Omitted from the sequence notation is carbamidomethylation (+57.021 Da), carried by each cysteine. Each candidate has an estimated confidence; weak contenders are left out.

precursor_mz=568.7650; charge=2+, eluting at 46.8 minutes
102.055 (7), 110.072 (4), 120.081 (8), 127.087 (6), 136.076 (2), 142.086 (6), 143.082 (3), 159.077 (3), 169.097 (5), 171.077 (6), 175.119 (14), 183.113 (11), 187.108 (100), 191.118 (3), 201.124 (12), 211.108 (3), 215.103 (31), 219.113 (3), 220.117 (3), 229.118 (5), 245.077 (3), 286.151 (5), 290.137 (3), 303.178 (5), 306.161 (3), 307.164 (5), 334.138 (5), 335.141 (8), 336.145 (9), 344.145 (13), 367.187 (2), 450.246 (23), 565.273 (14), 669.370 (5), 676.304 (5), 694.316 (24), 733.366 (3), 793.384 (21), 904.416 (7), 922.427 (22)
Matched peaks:
y1	175.119
y2	303.178
y3	450.246
y4	565.273
y5	694.316
y6	793.384
y7	922.427
b2	215.103
b3	344.145
y2-NH3	286.151
y5-H2O	676.304
y7-H2O	904.416
a2	187.108
int. VE-CO	201.124
int. VE-H2O	211.108
int. VE	229.118
int. ED	245.077
imm. E	102.055
imm. F	120.081
First choice: DVEVEDFQR
Confidence: 0.99
Modified residues: none
Molecular formula: C48H73N13O19
Calculated monoisotopic mass: 1135.5146 Da
Share of listed intensity explained: 77%

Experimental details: Sample source (organism): Homo sapiens. Enzyme used for proteolysis: trypsin. The instrument in this experiment was Q Exactive HF; ions were fragmented by HCD.